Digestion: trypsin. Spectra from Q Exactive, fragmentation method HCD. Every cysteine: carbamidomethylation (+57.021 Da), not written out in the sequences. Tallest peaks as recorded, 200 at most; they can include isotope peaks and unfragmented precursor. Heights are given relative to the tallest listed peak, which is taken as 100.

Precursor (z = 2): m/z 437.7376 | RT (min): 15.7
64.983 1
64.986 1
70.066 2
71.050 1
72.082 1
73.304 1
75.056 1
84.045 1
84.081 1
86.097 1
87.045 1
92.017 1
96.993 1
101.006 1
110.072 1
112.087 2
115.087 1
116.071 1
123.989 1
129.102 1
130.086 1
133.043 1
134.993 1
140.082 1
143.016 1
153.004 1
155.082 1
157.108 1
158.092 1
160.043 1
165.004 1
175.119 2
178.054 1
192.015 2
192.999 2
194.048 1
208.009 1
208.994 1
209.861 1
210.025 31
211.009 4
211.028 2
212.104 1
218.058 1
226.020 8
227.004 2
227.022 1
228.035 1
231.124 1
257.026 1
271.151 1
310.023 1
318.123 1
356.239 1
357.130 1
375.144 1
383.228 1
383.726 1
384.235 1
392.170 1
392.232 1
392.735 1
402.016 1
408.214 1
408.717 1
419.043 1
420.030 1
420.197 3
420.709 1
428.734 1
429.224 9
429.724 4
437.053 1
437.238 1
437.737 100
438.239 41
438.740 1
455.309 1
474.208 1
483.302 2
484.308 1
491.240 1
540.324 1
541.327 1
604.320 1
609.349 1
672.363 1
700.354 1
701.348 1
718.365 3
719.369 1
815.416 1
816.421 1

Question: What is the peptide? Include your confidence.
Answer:
* RNIVGCR, 99%

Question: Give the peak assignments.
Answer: 175.119: y1+ +R, 392.170: y3+ +GC, 491.240: y4+ +V, 604.320: y5+ +I, 718.365: y6+ +N, 271.151: b2+ +RN, 483.302: b4+ +IV, 540.324: b5+ +G, 700.354: b6+ +C, 157.108: y1-H2O+, 158.092: y1-NH3+, 318.123: y2-NH3+, 375.144: y3-NH3+, 474.208: y4-NH3+, 356.239: a3+, 455.309: a4+, 672.363: a6+, 428.734: parent-H2O++, 429.224: parent-NH3++, 437.737: parent++, 72.082: immonium V, 86.097: immonium L/I, 112.087: immonium R-NH3, 133.043: immonium C(cam), 429.724: parent-NH3++ 13C, 438.239: parent++ 13C, 438.740: parent++ 13C2, 484.308: b4+ 13C, 541.327: b5+ 13C, 719.369: y6+ 13C

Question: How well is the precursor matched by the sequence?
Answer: Theoretical m/z = 437.7374, thus error = +0.4 ppm.